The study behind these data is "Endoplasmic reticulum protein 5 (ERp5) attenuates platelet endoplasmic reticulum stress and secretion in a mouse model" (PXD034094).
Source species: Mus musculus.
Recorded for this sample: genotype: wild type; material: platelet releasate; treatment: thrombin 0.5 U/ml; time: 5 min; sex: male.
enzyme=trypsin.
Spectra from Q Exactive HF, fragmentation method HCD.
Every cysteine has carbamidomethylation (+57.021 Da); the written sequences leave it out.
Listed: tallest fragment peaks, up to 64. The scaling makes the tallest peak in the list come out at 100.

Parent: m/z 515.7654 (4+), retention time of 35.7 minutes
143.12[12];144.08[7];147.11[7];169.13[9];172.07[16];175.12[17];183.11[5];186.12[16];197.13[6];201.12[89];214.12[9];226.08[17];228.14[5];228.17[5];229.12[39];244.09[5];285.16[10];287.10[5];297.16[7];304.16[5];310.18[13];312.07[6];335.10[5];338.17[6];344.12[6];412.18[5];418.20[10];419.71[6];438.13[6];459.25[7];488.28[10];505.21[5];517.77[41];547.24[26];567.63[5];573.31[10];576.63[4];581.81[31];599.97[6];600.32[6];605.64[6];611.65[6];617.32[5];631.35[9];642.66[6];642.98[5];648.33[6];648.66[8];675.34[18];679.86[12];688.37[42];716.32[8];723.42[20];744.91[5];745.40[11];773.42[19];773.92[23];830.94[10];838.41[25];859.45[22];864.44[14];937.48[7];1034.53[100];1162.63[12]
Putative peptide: VENGDGINVKPVYKENER, probability 0.50 or VENGDGLNVKPVYKENER, probability 0.50
Measured neutral mass: 2059.032 Da
Ion assignments (best match): 175.12 -> y1, 304.16 -> y2, 418.20 -> y3, 547.24 -> y4, 675.34 -> y5, 338.17 -> y5++, 838.41 -> y6, 419.71 -> y6++, 937.48 -> y7, 1034.53 -> y8, 517.77 -> y8++, 1162.63 -> y9, 581.81 -> y9++, 631.35 -> y10++, 688.37 -> y11++, 459.25 -> y11+++, 744.91 -> y12++, 773.42 -> y13++, 830.94 -> y14++, 859.45 -> y15++, 573.31 -> y15+++, 229.12 -> b2, 679.86 -> y11-NH3++, 201.12 -> a2, 144.08 -> int. NG-CO, 169.13 -> int. PV-CO, 172.07 -> int. NG, 186.12 -> int. NV-CO, 197.13 -> int. PV, 214.12 -> int. NV, 226.08 -> int. EN-H2O, 228.14 -> int. IN, 244.09 -> int. EN, 285.16 -> int. GIN, 287.10 -> int. NGD, 344.12 -> int. NGDG, 488.28 -> int. KPVY, 773.92 -> y13++ isotope